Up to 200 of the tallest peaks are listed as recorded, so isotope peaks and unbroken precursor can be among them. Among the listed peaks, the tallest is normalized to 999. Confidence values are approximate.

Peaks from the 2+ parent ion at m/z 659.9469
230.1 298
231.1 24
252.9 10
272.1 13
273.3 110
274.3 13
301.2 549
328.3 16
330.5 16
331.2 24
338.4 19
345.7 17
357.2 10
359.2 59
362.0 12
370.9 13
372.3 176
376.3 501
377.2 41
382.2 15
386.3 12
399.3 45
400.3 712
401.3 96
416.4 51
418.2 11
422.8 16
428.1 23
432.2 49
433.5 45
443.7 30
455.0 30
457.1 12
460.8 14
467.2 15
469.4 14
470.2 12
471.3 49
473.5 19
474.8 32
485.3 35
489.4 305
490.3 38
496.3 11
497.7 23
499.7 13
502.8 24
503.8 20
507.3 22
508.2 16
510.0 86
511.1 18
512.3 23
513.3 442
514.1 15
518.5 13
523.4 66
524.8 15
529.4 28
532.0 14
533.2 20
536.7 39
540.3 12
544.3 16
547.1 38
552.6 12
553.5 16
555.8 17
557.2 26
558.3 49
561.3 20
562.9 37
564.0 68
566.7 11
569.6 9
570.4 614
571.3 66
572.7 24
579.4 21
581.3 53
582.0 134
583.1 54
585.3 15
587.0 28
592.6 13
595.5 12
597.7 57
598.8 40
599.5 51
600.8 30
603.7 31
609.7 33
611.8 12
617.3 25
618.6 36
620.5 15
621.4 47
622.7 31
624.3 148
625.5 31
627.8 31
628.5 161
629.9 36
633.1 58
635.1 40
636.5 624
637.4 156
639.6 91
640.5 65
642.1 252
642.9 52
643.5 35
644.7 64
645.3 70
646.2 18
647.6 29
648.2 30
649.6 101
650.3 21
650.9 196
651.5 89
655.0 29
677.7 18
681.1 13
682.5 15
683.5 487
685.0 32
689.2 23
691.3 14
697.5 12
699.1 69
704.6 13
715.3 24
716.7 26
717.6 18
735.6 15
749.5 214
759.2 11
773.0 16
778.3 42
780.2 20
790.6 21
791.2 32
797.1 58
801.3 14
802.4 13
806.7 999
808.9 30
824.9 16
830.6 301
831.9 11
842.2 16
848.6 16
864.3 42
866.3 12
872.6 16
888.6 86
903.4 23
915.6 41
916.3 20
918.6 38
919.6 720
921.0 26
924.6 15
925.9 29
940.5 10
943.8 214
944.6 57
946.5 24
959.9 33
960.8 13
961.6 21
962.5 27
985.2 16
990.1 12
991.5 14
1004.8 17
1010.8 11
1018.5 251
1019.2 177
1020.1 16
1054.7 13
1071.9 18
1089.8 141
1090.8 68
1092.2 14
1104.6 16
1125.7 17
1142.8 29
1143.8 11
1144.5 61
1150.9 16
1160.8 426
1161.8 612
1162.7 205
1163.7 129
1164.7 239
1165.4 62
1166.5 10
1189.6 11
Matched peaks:
376.3 y1 +K(tmt)
489.4 y2 +L
636.5 y3 +F
749.5 y4 +I
806.7 y5 +G
919.6 y6 +I
510.0 y7++ +V
301.2 b1 +(tmt)-A
400.3 b2 +V
513.3 b3 +I
570.4 b4 +G
683.5 b5 +I
830.6 b6 +F
943.8 b7 +L
273.3 a1
372.3 a2
485.3 a3
650.9 p-H2O++
377.2 y1 isotope
401.3 b2 isotope
490.3 y2 isotope
571.3 b4 isotope
637.4 y3 isotope
Sequences that fit:
#1 (tmt)-AVIGIFLK(tmt) | 50%
#2 (tmt)-AVLGIFLK(tmt) | 50%
Neutral mass: 1317.879 Da

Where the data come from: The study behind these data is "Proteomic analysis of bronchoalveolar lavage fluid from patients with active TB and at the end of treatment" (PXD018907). The sample under study is from Homo sapiens. Conditions of this sample: material: bronchoalveolar lavage fluid supernatant; mixed groups: active TB pretreatment and end of treatment in one TMT set; extract: albumin and IgG depleted, C18 StageTip fractionated peptides; fraction: fraction 10. The enzyme used for digestion was trypsin. Instrument = Orbitrap Fusion Lumos; fragmentation = CID. Low-resolution MS/MS; allow 0.5 m/z on fragment masses.